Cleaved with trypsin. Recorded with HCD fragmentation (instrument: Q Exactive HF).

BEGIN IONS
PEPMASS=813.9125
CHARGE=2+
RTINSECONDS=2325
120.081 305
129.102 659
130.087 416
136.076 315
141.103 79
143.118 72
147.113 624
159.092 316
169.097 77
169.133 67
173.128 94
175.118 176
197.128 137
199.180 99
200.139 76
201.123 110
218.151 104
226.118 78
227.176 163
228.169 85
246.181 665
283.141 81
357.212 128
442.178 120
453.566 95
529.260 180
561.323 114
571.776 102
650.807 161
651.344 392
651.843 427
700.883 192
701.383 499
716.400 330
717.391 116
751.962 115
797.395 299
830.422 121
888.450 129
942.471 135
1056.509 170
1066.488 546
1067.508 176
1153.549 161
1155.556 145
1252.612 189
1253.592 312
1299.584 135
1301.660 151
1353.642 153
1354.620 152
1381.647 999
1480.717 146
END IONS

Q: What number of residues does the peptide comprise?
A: It contains 15 residues.

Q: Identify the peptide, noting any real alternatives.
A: (pyro)-QDVPAFRPGDSVEVK [0.99]

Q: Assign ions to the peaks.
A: 147.113 is y1; 246.181 is y2; 561.323 is y5; 830.422 is y8; 1301.660 is y12; 651.344 is y12 2+; 700.883 is y13 2+; 797.395 is b7; 1066.488 is b10; 1153.549 is b11; 1252.612 is b12; 1381.647 is b13; 1480.717 is b14; 129.102 is y1-H2O; 130.087 is y1-NH3; 228.169 is y2-H2O; 357.212 is y3-H2O; 1353.642 is a13; 141.103 is int. PA-CO; 169.097 is int. PA; 169.133 is int. VP-CO; 197.128 is int. VP; 120.081 is immonium F; 651.843 is y12 2+ 13C

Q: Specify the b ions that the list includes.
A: b7, b10, b11, b12, b13 and b14.